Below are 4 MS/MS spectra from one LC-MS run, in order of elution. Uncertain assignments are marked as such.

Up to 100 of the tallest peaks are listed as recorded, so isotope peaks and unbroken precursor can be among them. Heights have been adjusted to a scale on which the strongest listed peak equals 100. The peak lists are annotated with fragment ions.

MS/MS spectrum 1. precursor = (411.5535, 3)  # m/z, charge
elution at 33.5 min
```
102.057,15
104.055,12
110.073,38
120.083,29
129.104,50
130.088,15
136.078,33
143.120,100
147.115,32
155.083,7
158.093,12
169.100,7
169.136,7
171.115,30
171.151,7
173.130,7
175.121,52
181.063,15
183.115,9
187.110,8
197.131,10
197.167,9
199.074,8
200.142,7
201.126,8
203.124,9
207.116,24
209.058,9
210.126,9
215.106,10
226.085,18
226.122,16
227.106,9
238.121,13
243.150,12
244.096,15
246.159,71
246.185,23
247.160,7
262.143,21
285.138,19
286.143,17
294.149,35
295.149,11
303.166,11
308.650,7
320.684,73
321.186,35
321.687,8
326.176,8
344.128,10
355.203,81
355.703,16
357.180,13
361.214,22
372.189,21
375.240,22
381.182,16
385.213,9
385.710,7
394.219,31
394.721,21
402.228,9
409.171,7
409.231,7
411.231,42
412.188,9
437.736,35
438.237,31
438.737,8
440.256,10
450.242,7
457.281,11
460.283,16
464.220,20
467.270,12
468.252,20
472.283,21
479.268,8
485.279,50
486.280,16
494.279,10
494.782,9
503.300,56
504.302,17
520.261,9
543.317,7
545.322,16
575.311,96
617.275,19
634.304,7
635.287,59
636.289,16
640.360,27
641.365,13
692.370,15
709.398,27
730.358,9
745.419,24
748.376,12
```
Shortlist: unknown

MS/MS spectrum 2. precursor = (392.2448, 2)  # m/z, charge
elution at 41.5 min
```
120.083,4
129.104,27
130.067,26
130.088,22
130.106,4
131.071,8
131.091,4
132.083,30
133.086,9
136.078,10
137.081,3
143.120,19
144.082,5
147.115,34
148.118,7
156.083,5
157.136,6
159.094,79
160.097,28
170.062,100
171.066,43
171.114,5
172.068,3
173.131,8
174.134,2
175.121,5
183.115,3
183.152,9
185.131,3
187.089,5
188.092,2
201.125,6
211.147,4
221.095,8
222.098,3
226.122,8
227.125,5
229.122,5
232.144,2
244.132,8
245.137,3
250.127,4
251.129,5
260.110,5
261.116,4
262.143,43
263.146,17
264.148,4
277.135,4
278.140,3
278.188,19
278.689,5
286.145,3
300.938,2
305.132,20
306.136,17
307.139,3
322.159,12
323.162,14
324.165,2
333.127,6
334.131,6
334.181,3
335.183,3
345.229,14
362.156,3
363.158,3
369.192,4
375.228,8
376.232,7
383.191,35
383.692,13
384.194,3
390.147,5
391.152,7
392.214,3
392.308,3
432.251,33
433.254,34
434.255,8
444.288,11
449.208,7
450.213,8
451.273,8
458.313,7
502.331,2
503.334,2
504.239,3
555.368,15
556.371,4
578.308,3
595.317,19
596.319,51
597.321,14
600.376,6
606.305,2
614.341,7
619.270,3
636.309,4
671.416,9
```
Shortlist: unknown

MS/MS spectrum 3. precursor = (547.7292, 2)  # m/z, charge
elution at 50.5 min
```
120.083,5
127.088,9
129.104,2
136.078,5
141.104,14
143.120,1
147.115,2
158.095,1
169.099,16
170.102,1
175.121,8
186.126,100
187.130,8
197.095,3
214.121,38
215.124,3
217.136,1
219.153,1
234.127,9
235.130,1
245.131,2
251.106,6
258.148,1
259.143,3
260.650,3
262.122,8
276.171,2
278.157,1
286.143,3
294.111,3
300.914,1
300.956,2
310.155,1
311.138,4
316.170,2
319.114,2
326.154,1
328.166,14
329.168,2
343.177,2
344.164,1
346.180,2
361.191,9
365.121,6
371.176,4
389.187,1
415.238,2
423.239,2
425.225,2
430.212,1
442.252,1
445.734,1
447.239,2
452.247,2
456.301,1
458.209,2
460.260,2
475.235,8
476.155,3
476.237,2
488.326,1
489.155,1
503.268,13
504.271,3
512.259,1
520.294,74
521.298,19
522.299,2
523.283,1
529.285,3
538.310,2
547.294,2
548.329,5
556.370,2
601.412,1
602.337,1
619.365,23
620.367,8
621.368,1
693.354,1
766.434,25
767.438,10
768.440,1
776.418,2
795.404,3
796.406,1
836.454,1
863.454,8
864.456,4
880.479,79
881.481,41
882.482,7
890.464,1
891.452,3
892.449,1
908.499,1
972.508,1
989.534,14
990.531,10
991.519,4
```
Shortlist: no peptide assigned

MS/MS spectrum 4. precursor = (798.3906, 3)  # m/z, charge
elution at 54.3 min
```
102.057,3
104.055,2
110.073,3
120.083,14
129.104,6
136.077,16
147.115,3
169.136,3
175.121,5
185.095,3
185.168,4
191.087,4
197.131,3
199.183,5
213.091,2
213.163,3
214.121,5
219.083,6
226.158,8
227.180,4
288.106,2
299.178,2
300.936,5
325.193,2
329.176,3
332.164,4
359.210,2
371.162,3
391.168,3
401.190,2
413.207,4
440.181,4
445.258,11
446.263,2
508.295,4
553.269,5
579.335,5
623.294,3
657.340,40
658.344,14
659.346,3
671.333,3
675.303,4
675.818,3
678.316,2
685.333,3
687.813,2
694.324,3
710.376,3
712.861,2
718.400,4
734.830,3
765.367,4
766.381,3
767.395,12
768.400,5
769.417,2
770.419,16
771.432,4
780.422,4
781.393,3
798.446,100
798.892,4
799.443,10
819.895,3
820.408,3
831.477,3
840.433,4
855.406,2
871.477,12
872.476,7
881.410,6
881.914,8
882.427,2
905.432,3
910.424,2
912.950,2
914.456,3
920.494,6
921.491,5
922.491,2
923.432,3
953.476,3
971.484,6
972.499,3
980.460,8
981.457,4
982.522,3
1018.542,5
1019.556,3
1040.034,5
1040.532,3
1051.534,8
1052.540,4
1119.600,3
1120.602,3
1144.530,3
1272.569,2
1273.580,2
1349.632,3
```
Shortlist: not identified

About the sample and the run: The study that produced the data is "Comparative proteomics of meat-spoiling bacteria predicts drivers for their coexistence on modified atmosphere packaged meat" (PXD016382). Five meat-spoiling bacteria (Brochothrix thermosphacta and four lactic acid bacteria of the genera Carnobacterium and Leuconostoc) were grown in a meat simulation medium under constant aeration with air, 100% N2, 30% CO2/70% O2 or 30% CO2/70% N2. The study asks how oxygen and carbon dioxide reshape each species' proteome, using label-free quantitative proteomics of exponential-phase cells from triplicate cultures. Experimental condition: material: bacterial cells; medium: meat simulation medium; time: exponential growth phase. Protease used: trypsin. The peptide ions were fragmented by HCD; the mass spectrometer was Q Exactive HF-X.